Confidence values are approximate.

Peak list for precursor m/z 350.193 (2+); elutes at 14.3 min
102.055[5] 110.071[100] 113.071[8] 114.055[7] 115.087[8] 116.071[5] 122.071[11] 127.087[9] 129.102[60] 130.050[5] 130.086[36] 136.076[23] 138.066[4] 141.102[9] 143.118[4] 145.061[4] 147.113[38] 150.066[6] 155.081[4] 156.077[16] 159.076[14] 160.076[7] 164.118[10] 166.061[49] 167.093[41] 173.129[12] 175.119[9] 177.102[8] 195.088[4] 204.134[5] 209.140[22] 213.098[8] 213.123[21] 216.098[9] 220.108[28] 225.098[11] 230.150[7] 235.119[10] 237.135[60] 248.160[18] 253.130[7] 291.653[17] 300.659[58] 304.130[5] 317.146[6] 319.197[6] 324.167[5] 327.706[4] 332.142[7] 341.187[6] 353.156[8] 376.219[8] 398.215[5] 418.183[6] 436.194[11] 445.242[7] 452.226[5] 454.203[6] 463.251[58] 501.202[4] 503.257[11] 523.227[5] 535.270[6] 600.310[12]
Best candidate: VHSGATK [confident, 99%]
Modifications: none
Theoretical neutral mass: 698.3711 Da
Cleavages seen: 6 of 6
Source protein: Bleomycin hydrolase (BLMH, Q13867)
Order taken from the database: none
Assignments: 110.071 is Imm-H, 129.102 is y1-18, 130.086 is y1-17, 145.061 is int(SG), 147.113 is y1, 209.140 is a2, 216.098 is int(SGA), 225.098 is int(HS), 230.150 is y2-18, 237.135 is b2, 248.160 is y2, 291.653 is y6-18^2, 300.659 is y6^2, 317.146 is int(SGAT), 319.197 is y3, 324.167 is b3, 341.187 is prec-18^2, 353.156 is int(HSGA), 376.219 is y4, 445.242 is y5-18, 452.226 is b5, 463.251 is y5, 600.310 is y6

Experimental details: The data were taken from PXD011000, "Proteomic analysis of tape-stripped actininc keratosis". Sample organism: Homo sapiens. The sample: material: skin stratum corneum (tape strip); clinical group: actinic keratosis lesion. The enzyme used for digestion was trypsin. The peptide ions were fragmented by HCD; the mass spectrometer was Q Exactive.